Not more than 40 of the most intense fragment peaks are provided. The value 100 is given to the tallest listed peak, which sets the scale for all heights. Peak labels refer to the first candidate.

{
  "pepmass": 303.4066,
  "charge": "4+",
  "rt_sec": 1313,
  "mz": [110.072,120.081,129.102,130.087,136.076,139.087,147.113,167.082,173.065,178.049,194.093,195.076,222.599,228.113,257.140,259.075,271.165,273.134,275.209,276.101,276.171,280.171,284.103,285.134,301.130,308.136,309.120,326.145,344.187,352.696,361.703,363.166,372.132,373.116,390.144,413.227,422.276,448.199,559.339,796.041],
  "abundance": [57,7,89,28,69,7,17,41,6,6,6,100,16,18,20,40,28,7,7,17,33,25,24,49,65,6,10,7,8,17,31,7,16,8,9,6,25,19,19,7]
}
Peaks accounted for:
* 147.11 = y1 +K
* 275.21 = y2 +K
* 422.28 = y3 +F
* 559.34 = y4 +H
* 280.17 = y4^2
* 361.70 = y5^2 +Y
* 276.10 = b2 +QM[Oxidation]
* 390.14 = b3 +N
* 129.10 = y1-18
* 130.09 = y1-17
* 259.08 = b2-17
* 326.15 = b3-64
* 372.13 = b3-18
* 373.12 = b3-17
* 413.23 = internal HFK
* 448.20 = internal YHF
* 110.07 = imm H
* 120.08 = imm F
* 136.08 = imm Y
Candidate sequences:
1. QM[Oxidation]NVYHFKK [0.99]
Modified residues: oxidation on M2 | Elemental formula: C55H83N15O14S | Calculated monoisotopic mass: 1209.5965 Da | Error: +0.7 ppm | Explained intensity: 51% | Backbone bonds with an ion: 7 of 8 | From protein: WD repeat domain phosphoinositide-interacting protein 1 (WIPI1, Q5MNZ9) | Location: 82-90 | Organism: Homo sapiens | Measured neutral mass: 1209.597 Da

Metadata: Sample organism: Homo sapiens. Protein cleavage by trypsin. Spectra were acquired by HCD fragmentation.